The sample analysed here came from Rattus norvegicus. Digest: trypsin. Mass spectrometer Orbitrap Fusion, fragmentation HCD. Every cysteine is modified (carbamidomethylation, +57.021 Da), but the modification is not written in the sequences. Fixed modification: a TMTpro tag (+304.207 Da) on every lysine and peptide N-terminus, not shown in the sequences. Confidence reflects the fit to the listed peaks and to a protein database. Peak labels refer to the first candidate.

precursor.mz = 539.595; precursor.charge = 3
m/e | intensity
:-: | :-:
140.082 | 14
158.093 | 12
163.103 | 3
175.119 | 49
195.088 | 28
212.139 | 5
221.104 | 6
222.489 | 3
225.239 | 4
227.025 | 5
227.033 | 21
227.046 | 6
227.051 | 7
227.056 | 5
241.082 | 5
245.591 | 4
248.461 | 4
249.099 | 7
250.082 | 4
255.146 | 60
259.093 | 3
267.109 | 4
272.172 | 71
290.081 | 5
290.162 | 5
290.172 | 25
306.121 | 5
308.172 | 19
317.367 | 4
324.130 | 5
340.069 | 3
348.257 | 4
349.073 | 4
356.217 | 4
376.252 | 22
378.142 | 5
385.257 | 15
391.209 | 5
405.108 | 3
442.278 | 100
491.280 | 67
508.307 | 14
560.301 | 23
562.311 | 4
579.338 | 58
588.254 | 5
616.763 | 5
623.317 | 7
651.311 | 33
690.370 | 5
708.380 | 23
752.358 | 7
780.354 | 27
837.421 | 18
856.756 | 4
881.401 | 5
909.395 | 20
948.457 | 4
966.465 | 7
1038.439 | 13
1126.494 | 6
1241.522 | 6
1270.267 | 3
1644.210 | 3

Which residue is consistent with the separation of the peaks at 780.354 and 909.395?
Delta = 129.041; match: glutamate (E) (residue mass 129.043).

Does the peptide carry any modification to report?
Modifications to report: none.

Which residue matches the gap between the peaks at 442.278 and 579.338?
They sit 137.060 apart, and that matches histidine (H) (residue mass 137.059).

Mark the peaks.
y1 +R (175.119), y2 +P (272.172), y3 +I (385.257), y4 +G (442.278), y5 +H (579.338), y5(2+) (290.172), y6 +E (708.380), y7 +E (837.421), y8 +E (966.465), y9 +C (1126.494), y10 +D (1241.522), b1 +A (376.252), b2 +D (491.280), b3 +C (651.311), b4 +E (780.354), b5 +E (909.395), b6 +E (1038.439), b7(2+) +H (588.254), b8(2+) +G (616.763), y1-NH3 (158.093), y2-NH3 (255.146), y5-NH3 (562.311), y6-H2O (690.370), y8-H2O (948.457), a1 (348.257), a3 (623.317), a4 (752.358), a5 (881.401), int. HG (195.088), int. EE-H2O (241.082), int. EH-H2O (249.099), int. EE (259.093), int. EH (267.109), int. CE (290.081), int. EHG-H2O (306.121), int. HGI (308.172), int. EHG (324.130), int. DCE (405.108)

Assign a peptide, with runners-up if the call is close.
ADCEEEHGIPR
Assignment confidence: 99%